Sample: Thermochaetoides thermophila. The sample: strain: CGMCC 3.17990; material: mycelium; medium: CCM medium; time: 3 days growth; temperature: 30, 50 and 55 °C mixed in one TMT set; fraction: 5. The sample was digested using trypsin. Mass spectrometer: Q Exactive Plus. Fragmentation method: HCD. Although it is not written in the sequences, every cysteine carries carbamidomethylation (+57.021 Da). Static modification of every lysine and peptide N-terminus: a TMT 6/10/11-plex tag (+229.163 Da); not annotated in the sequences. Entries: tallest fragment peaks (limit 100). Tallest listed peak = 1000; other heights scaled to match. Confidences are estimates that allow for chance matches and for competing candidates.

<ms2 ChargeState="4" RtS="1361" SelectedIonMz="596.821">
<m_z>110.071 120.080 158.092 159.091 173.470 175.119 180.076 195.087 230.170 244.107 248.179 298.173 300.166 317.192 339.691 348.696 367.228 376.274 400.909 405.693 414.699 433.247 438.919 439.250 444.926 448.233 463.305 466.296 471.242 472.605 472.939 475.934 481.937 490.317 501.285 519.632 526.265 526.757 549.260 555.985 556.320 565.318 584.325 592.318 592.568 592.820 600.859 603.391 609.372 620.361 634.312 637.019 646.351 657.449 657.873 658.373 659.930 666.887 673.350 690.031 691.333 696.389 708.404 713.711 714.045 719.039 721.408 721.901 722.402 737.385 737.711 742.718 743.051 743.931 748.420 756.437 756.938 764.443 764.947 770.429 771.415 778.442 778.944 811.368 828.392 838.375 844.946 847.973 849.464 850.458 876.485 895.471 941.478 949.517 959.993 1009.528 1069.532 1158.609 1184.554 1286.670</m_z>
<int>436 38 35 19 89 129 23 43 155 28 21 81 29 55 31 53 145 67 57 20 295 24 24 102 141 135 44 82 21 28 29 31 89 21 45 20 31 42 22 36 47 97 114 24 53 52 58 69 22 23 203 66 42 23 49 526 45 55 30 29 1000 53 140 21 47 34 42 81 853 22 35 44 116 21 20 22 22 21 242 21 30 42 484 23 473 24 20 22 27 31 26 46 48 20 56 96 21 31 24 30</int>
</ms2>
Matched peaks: y6 = 691.333, b8^2 = 722.402, b7^2 = 658.373, b9^2 = 778.944, y7 = 828.392, immonium H = 110.071, y7^2 = 414.699, y5 = 634.312, intact tag = 230.170, b1 = 367.228, y4 = 448.233, y1 = 175.119, b11^3 = 584.325, b7^3 = 439.250, b10^3 = 565.318, y15^2 = 1009.528, b8^3 = 481.937, b2 = 466.296, b3^2 = 298.173, b6^2 = 600.859, b6^3 = 400.909, y14^2 = 959.993, y3 = 317.192, b4 = 696.389, b4^2 = 348.696, precursor-17^4 = 592.568, precursor-17^4 iso1 = 592.820, y8 = 941.478, b14^3 iso1 = 714.045, y13^2 = 895.471, int HG = 195.087, b12^3 = 646.351, int TFKD = 721.408, y9-17^2 = 526.757, immonium F = 120.080, y1-17 = 158.092, b4-18^2 = 339.691, y11^2 = 771.415, y15^3 = 673.350, y3-17 = 300.166, b13^3 = 690.031, int GW = 244.107, y10 = 1184.554, precursor-18^4 = 592.318, y7-17 = 811.368, int FKD = 620.361, b15^3 = 737.385, y8^2 = 471.242, y9 = 1069.532, b14^3 = 713.711, b9-17^2 = 770.429, y12^2 = 844.946, int FKDQ = 748.420, b9^3 = 519.632, immonium W = 159.091
Leading candidate: HVETFKDQIHGWMAAR
Est. probability: 99%
Bond coverage: 15 of 15; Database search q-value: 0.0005; Protein match: Dienelactone hydrolase domain-containing protein (CTHT_0013300, G0S1E4); Protein positions: 299-314; Order taken from the database: none